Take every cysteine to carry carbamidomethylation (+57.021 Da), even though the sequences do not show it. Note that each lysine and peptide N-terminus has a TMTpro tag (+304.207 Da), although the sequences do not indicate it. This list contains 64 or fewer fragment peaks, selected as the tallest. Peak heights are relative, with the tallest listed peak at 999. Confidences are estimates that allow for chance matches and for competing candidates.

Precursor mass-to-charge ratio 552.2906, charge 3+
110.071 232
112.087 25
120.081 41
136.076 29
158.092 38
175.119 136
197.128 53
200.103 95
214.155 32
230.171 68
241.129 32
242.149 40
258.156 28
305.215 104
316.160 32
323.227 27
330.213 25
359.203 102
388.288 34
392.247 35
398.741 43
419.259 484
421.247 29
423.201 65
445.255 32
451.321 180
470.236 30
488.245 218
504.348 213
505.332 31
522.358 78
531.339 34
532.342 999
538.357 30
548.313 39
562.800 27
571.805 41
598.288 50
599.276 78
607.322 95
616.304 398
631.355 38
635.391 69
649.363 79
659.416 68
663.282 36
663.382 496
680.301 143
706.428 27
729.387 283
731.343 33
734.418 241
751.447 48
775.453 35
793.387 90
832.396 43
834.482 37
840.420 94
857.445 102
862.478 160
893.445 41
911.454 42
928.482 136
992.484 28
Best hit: NLMAQLQETM(+15.99)R
Probability correct: 99%
Formula: C62[13C]7H120N18[15N]2O22S2 | Share of listed intensity explained: 71% | Bonds covered: 8 of 10 | Protein: GTPase-activating protein and VPS9 domain-containing protein 1 (GAPVD1, Q14C86) | Position in protein: 1176-1186 | Order not fixed by the main ion series: Q7-E8, T9-M10
Peak labels:
175.119,y1 +R
423.201,y3 +TM(+15.99)
680.301,y5 +QE
793.387,y6 +L
992.484,y8 +AQ
419.259,b1 +N
532.342,b2 +L
663.382,b3 +M
734.418,b4 +A
862.478,b5 +Q
158.092,y1-17
258.156,y2-64
359.203,y3-64
488.245,y4-64
616.304,y5-64
663.282,y5-17
729.387,y6-64
857.445,y7-64
928.482,y8-64
504.348,a2
635.391,a3
706.428,a4
834.482,a5
200.103,int(AQ)
214.155,int(QL-28)
242.149,int(QL)
112.087,Imm-R-17
305.215,whole tag

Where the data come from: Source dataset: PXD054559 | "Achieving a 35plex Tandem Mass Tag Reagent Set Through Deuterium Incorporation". The sample comes from Homo sapiens. Recorded for this sample: material: cells. The peptides result from digestion with trypsin. Fragmentation method: HCD.